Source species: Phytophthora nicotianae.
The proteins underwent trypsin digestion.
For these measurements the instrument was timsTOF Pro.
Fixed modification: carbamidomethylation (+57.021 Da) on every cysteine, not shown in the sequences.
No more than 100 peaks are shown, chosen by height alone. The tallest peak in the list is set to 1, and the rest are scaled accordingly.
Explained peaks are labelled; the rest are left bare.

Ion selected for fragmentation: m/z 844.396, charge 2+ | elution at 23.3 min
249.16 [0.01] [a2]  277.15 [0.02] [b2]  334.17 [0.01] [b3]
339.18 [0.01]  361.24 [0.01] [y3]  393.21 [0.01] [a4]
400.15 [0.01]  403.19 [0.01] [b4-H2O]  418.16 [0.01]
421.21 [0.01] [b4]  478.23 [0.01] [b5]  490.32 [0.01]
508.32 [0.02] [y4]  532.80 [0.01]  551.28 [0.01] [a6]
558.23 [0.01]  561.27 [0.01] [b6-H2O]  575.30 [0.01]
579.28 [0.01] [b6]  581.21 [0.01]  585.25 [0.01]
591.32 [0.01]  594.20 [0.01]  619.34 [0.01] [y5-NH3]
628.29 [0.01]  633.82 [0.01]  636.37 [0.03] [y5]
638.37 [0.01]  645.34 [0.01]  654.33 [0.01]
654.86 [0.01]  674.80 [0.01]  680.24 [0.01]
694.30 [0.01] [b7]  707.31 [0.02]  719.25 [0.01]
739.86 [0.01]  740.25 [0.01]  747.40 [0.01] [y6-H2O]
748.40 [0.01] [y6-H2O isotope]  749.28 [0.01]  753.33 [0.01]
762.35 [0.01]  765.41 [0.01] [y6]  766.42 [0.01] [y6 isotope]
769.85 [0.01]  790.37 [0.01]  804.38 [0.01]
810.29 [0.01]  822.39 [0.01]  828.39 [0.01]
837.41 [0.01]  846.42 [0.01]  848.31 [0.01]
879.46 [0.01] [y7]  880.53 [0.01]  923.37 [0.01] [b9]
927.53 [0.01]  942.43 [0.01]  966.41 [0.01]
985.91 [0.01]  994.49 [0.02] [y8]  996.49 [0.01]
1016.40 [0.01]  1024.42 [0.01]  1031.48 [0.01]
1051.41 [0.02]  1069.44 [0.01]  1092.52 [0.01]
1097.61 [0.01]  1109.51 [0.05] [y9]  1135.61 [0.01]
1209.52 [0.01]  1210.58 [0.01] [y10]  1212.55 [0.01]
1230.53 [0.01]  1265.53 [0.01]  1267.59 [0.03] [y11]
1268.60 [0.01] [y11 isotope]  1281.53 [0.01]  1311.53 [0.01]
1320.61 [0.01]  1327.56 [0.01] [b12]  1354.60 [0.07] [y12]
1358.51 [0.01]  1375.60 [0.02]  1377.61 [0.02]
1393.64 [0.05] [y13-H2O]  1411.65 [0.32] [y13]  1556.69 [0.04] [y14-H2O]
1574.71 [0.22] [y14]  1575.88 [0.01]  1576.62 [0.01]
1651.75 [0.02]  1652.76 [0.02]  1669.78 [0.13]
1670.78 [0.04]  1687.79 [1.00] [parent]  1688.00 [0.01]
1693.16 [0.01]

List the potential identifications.
IYGSGTDN[+0.9840]NEQFTLK
Estimated probability: 0.95
Other candidates: nothing close

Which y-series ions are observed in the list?
y3, y4, y5, y6, y7, y8, y9, y10, y11, y12, y13 and y14.

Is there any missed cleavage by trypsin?
The peptide contains none.

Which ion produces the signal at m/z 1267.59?
m/z 1267.59 is y11: the last 11 residues (GTDNNEQFTLK), charge 1+.

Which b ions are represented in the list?
b2, b3, b4, b5, b6, b7, b9 and b12.